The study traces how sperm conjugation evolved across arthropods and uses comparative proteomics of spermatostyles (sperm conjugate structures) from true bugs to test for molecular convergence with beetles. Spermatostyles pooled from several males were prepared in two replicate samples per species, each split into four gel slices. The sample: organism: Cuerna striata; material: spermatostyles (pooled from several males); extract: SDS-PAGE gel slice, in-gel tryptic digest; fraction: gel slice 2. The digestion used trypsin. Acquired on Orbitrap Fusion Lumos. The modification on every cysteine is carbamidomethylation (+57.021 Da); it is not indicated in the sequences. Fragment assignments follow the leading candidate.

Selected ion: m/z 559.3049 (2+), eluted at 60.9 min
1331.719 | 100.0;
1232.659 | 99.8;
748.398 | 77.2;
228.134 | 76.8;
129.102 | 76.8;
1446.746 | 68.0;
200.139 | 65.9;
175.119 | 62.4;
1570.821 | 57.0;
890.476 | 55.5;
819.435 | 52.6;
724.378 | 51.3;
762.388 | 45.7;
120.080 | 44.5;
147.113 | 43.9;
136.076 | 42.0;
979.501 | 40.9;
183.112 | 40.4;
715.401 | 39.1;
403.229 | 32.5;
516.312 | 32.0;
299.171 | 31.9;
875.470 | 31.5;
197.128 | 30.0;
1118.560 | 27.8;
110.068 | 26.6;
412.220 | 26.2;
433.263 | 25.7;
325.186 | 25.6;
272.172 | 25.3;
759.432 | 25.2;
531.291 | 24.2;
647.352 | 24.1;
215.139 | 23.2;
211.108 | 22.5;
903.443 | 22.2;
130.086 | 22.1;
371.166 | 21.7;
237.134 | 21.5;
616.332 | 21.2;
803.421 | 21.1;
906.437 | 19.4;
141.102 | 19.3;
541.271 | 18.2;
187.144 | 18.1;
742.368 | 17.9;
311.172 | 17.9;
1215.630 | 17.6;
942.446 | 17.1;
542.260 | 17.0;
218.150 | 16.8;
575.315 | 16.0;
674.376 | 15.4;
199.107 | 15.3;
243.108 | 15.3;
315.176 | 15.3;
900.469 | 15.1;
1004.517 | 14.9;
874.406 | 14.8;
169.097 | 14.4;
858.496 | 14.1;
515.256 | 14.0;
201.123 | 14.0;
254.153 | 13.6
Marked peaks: 748.398: y7 | 228.134: b2 | 129.102: y1-H2O | 200.139: a2 | 890.476: y9 | 819.435: y8 | 147.113: y1 | 403.229: y4 | 516.312: y5 | 299.171: b3 | 647.352: y6 | 211.108: b2-NH3 | 130.086: y1-NH3 | 218.150: y2 | 900.469: b9 | 1004.517: y10 | 201.123: y2-NH3
Sequence: LNAATMLGQAK
Probability: 0.99
Runners-up: none found
Modified residues: none; Formula: C47H84N14O15S; Theoretical neutral mass: 1116.5961 Da; Mass error: -0.8 ppm; Bond coverage: 9 of 10; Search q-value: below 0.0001